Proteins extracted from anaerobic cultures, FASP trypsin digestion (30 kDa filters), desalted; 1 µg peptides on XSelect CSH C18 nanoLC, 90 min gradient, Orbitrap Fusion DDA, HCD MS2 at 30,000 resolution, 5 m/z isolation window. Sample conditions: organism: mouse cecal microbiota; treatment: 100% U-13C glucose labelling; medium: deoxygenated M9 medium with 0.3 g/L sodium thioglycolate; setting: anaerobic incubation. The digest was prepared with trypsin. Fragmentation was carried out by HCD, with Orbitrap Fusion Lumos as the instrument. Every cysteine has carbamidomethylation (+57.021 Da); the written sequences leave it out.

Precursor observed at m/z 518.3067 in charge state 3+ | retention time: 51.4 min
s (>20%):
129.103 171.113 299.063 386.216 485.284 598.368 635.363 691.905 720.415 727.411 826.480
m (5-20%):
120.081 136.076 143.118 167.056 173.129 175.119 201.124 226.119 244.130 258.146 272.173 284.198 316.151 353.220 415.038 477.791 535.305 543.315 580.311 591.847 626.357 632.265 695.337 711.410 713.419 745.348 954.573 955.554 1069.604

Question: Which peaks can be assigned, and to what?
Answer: y1+ at 175.119; y2+ at 272.173; y3+ at 386.216; y4+ at 485.284; y5+ at 598.368; y6+ at 727.411; y7+ at 826.480; y8+ at 954.573; y8++ at 477.791; y9+ at 1069.604; y9++ at 535.305; y10++ at 591.847; y11++ at 635.363; y12++ at 691.905; y13++ at 720.415; b2+ at 171.113; b3+ at 284.198; b9+ at 955.554; y11-H2O++ at 626.357; y13-H2O++ at 711.410; b4-H2O+ at 353.220; a2+ at 143.118; LS-CO internal at 173.129; LS internal at 201.124; DK internal at 244.130; GLS internal at 258.146; SLD internal at 316.151

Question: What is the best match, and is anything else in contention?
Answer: LGLSLDKVEIVNPR (confidence 99%)

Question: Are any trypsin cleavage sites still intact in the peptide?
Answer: After K7; 1 in total.

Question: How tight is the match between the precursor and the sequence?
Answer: The calculated m/z equals 518.3068; accordingly, the error equals -0.1 ppm.

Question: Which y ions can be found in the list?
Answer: y1, y2, y3, y4, y5, y6, y7, y8, y9, y10, y11, y12 and y13.